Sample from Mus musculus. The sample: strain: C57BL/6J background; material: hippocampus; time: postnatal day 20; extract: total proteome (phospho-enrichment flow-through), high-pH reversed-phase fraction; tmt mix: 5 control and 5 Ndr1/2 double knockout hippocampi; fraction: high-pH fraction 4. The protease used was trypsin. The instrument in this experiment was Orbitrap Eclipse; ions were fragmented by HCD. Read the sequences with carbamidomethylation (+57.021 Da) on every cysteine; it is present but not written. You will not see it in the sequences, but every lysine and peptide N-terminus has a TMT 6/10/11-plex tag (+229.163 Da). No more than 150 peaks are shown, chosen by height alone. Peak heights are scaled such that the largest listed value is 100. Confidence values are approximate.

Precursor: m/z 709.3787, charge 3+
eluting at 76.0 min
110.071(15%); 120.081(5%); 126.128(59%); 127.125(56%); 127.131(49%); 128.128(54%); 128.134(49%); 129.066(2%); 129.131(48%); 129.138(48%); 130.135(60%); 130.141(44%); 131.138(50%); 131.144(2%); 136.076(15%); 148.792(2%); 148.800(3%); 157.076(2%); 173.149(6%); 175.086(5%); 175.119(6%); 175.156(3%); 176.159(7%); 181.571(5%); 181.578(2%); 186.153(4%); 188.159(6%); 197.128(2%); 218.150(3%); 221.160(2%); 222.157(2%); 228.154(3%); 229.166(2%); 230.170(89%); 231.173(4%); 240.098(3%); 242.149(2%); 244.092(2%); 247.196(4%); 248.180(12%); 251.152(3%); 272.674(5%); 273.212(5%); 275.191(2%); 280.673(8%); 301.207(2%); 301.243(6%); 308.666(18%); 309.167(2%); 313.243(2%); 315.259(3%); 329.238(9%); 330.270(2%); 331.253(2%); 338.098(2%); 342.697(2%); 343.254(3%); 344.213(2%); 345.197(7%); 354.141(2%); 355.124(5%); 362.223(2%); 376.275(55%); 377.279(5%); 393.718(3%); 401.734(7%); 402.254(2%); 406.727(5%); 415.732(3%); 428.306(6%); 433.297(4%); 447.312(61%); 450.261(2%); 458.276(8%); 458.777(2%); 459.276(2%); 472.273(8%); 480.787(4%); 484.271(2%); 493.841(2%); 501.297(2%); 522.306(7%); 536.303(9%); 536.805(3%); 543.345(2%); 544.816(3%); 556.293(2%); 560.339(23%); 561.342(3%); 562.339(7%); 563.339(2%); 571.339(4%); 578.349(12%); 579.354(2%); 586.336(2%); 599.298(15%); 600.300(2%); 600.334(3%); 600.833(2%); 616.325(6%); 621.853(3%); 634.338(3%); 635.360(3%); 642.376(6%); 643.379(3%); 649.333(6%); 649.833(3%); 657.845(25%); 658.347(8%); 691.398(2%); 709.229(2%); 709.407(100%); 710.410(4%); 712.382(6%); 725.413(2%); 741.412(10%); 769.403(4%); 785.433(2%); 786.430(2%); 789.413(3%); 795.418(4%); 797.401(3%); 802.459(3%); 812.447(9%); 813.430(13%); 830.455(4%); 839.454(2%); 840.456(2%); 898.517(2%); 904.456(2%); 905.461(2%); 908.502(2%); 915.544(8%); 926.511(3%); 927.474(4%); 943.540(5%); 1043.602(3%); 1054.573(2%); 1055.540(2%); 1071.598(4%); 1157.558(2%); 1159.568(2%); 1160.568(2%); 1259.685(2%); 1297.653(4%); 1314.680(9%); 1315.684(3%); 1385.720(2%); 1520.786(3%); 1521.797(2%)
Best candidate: DRDITLQQDAYW(ox)K (strong, 90%)
PTMs: oxidation on W12; Formula: C89[13C]8H150N22[15N]2O29; Monoisotopic mass: 2125.1210 Da; Precursor error: -3.1 ppm; Matched intensity: 66%; Backbone bonds with an ion: 11 of 12; Species: Mus musculus; Stretches of unproven order: I4-T5
Ions assigned: whole tag (230.170) | reporter ion (130.135) | reporter ion (126.128) | reporter ion (127.125) | y(1) (376.275) | reporter ion (128.128) | reporter ion (131.138) | reporter ion (128.134) | reporter ion (127.131) | reporter ion (129.131) | reporter ion (129.138) | reporter ion (130.141) | b(9)²⁺ (657.845) | y(2)-H2O (560.339) | b(3)²⁺ (308.666) | imm Y (136.076) | b(3)-NH3 (599.298) | y(2) (578.349) | y(3) (741.412) | b(7)²⁺ (536.303) | y(4) (812.447) | b(9) (1314.680) | a(6) (915.544) | b(9)²⁺ iso1 (658.347) | b(6)²⁺ (472.273) | b(1) (345.197) | b(9)-NH3²⁺ (649.333) | b(3) (616.325) | b(4)-NH3 (712.382) | y(1) iso1 (377.279) | b(6) (943.540) | y(4)²⁺ (406.727) | b(5) (830.455) | whole tag iso1 (231.173) | y(4)-NH3 (795.418) | b(7) (1071.598) | y(5) (927.474) | b(9)-NH3 (1297.653) | b(8)²⁺ (600.334) | a(7) (1043.602) | b(7)²⁺ iso1 (536.805) | b(5)²⁺ (415.732) | b(9) iso1 (1315.684) | b(9)-NH3²⁺ iso1 (649.833) | b(2)²⁺ (251.152) | b(6)-NH3 (926.511) | y(2)-H2O iso1 (561.342) | a(5) (802.459) | b(8)²⁺ iso1 (600.833) | y(6) (1055.540) | b(3)²⁺ iso1 (309.167) | b(2)-NH3 (484.271) | b(2)-H2O²⁺ (242.149) | reporter ion (131.144) | b(2) (501.297) | y(2) iso1 (579.354) | b(3)-NH3 iso1 (600.300) | b(10) (1385.720) | b(7)-NH3 (1054.573)